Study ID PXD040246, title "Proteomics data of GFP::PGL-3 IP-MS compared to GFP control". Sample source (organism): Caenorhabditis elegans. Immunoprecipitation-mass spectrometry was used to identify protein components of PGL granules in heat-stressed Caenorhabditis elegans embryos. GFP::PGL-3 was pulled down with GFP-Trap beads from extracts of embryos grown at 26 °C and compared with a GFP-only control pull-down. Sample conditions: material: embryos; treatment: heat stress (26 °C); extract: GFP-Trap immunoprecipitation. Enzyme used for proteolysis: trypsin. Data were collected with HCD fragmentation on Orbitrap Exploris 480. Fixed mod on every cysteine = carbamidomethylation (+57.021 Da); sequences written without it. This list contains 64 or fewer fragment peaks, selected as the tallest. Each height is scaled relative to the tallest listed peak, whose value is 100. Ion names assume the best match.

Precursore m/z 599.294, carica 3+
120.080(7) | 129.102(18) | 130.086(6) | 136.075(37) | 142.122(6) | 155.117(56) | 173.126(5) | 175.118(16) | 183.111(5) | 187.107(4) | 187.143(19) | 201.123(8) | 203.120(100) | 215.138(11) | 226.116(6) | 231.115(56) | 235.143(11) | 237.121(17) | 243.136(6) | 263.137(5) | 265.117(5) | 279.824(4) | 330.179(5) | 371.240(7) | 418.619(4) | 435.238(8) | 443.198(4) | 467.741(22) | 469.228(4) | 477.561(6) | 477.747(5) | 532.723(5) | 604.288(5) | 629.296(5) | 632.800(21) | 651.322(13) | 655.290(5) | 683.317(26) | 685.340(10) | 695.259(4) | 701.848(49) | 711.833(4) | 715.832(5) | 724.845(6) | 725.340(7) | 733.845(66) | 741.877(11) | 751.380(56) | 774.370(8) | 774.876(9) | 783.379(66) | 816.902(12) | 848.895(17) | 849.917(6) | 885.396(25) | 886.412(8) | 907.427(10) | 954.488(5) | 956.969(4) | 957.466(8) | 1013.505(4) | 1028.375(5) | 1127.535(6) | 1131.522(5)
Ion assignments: {"175.118": "y1", "435.238": "y3", "467.741": "y7++", "604.288": "y10++", "632.800": "y11++", "683.317": "y12++", "733.845": "y13++", "783.379": "y14++", "848.895": "y15++", "231.115": "b2", "330.179": "b3", "371.240": "y3-CH4SO", "651.322": "y12-CH4SO++", "701.848": "y13-CH4SO++", "724.845": "y13-H2O++", "725.340": "y13-NH3++", "751.380": "y14-CH4SO++", "774.370": "y14-H2O++", "774.876": "y14-NH3++", "816.902": "y15-CH4SO++", "957.466": "b10-H2O", "203.120": "a2", "173.126": "internal VT-CO", "183.111": "internal VT-H2O", "201.123": "internal VT"}
Peptide matches: {"VMVTTGGTDLRDDIM(ox)R": "confident"}
Elemental formula: C72H126N22O27S2; Monoisotopic mass: 1794.8604 Da; Explained intensity: 62%; Bond coverage: 9 of 15; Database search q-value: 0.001; Taxon: Caenorhabditis elegans; Observed mass: 1794.860 Da; Order not shown by the fragments: G7-D9, L10-D13, I14-M15